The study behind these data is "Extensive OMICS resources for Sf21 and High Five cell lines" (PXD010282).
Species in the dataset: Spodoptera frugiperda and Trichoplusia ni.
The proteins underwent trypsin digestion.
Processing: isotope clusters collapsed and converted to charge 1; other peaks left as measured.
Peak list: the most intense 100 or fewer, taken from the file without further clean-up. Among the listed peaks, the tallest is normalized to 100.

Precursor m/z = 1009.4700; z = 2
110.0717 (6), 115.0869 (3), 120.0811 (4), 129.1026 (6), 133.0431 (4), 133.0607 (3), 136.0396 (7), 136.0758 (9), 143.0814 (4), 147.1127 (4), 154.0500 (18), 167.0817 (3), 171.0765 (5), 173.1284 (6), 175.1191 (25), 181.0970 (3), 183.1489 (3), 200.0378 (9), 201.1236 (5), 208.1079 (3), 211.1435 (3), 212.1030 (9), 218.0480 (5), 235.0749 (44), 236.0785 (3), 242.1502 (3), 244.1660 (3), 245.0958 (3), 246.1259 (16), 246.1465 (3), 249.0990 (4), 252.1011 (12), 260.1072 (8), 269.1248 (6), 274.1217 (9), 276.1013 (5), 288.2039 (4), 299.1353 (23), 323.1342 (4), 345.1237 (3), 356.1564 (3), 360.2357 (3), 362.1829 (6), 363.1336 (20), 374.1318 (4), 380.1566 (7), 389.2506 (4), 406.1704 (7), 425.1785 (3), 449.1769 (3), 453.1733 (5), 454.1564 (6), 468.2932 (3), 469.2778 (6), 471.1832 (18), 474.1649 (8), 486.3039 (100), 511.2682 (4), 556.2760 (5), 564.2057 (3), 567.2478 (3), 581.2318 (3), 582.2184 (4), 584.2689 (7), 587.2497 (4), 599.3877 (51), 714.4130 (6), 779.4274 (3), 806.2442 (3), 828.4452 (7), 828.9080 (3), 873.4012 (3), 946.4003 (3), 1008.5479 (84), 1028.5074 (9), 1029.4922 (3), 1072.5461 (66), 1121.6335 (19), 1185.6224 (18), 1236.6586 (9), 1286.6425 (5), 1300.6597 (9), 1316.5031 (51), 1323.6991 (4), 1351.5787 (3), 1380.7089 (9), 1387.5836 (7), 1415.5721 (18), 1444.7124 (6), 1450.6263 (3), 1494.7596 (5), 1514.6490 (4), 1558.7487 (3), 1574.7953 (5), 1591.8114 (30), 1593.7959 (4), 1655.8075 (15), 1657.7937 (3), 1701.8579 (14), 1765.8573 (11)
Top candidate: SM[+15.9949]QPNGSDLPM[+15.9949]NDIPTLR
ID confidence: 99%
Mods: oxidation on M2 and oxidation on M11; Formula: C82H136N24O31S2; Mass error: +0.5 ppm; Neutral mass: 2016.925 Da
Matched peaks:
- b2-CH4SO, 171.0765
- y1, 175.1191
- internal-LP-CO, 183.1489
- internal-LP, 211.1435
- internal-PN, 212.1030
- b2, 235.0749
- b2 isotope, 236.0785
- internal-PM[+15.9949], 245.0958
- internal-PNG, 269.1248
- internal-M[+15.9949]Q, 276.1013
- y2, 288.2039
- b3-CH4SO, 299.1353
- b3-H2O, 345.1237
- internal-PNGS, 356.1564
- b3, 363.1336
- internal-NGSD, 374.1318
- y3, 389.2506
- y4-H2O, 468.2932
- y4-NH3, 469.2778
- internal-PNGSD, 471.1832
- internal-PM[+15.9949]ND, 474.1649
- y4, 486.3039
- internal-PNGSDL, 584.2689
- internal-PM[+15.9949]NDI, 587.2497
- y5, 599.3877
- y6, 714.4130
- b9, 946.4003
- y9-CH4SO, 1008.5479
- y9, 1072.5461
- y10-CH4SO, 1121.6335
- y10, 1185.6224
- y11-CH4SO, 1236.6586
- y11, 1300.6597
- y12-CH4SO, 1323.6991
- y13-CH4SO, 1380.7089
- y13, 1444.7124
- y14-CH4SO, 1494.7596
- y14, 1558.7487
- y15-CH4SO, 1591.8114
- y15, 1655.8075
- y16-H2O, 1765.8573